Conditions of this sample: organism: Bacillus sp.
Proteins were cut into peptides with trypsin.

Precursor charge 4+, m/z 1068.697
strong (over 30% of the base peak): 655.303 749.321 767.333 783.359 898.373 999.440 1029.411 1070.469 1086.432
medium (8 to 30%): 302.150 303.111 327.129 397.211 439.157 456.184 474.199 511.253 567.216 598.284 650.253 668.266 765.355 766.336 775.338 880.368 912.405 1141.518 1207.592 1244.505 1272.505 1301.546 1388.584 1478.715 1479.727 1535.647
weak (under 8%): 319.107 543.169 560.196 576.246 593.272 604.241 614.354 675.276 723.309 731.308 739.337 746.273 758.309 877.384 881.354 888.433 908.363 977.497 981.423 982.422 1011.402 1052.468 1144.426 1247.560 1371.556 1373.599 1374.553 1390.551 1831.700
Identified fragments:
* 397.211 = y3 +YSK
* 511.253 = y4 +N
* 598.284 = y5 +S
* 655.303 = y6 +G
* 783.359 = y7 +Q
* 912.405 = y8 +E
* 999.440 = y9 +S
* 1070.469 = y10 +A
* 1141.518 = y11 +A
* 1301.546 = y12 +C(+57.02)
* 1388.584 = y13 +S
* 1535.647 = y14 +F
* 439.157 = b4
* 567.216 = b5 +Q
* 668.266 = b6 +T
* 767.333 = b7 +V
* 898.373 = b8 +M
* 1029.411 = b9 +M
* 1086.432 = b10 +G
* 1272.505 = b11 +W
* 1831.700 = b17
* 765.355 = y7-H2O
* 766.336 = y7-NH3
* 981.423 = y9-H2O
* 982.422 = y9-NH3
* 1052.468 = y10-H2O
* 1371.556 = y13-NH3
* 650.253 = b6-H2O
* 749.321 = b7-H2O
* 880.368 = b8-H2O
* 881.354 = b8-NH3
* 1011.402 = b9-H2O
* 1144.426 = b21-NH3^2
* 739.337 = a7
* 303.111 = int C(+57.02)AA
* 319.107 = int SC(+57.02)A
* 327.129 = int PDN
* 474.199 = int PDNF
Assignment: DGEHQTVMMGWTGDNGDPDNFFATLFSC(+57.02)AASEQGSNYSK
Estimated confidence: 0.99
Other contenders: none found
Mods: carbamidomethylation on C28 | Chemical formula: C181H259N49O66S3 | Monoisotopic mass: 4270.7579 Da | Share of listed intensity explained: 85% | Backbone bonds with an ion: 21 of 38 | Measured neutral mass: 4270.759 Da | Stretches of unproven order: D1-H4, T12-D17, P18-L25, Y37-K39